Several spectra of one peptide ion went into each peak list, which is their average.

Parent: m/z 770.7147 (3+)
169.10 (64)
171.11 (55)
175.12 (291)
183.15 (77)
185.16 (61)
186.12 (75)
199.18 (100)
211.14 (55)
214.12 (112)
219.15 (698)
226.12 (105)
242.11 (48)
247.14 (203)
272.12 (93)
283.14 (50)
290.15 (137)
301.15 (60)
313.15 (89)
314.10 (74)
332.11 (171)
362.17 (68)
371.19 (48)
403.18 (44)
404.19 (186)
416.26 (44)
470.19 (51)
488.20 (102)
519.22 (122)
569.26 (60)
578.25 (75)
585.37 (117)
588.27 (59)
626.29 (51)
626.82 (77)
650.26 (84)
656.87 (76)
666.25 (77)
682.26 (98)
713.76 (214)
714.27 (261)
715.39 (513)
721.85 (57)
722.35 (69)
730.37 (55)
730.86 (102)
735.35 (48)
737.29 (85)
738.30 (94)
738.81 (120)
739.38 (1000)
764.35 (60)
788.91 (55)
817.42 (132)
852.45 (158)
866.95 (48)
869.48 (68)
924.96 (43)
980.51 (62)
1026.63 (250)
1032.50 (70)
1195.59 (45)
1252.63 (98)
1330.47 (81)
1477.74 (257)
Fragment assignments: 175.12: y1 +R, 416.26: y3 +QI, 715.39: y6 +PAM, 852.45: y7 +H, 980.51: y8 +Q, 1195.59: y10 +SQ, 1252.63: y11 +G, 626.82: y11^2, 1477.74: y13 +PQ, 739.38: y13^2, 788.91: y14^2 +V, 817.42: y15^2 +G, 866.95: y16^2 +V, 1032.50: y19^2 +N(deam)TD, 247.14: b2 +FV, 362.17: b3 +N(deam), 578.25: b5 +TD, 730.37: y13-H2O^2, 730.86: y13-NH3^2, 219.15: a2, 169.10: internal PA, 226.12: internal PQ, 272.12: internal DVG, 283.14: internal PQG, 314.10: internal N(deam)TD-H2O, 332.11: internal N(deam)TD, 371.19: internal DVGV, 626.29: internal PQGSQQ
Putative IDs:
- FVN(deam)TDVGVPQGSQQHPAMQIR (almost certain)
Mods: deamidation on N3; Elemental formula: C99H156N30O32S; Monoisotopic mass: 2309.1223 Da; Share of listed intensity explained: 58%; Stretches of unproven order: F1-V2, T4-D5, P9-Q10, S12-Q13, P16-M18, Q19-I20

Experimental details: The biological material was derived from Escherichia coli. Fragmented using HCD.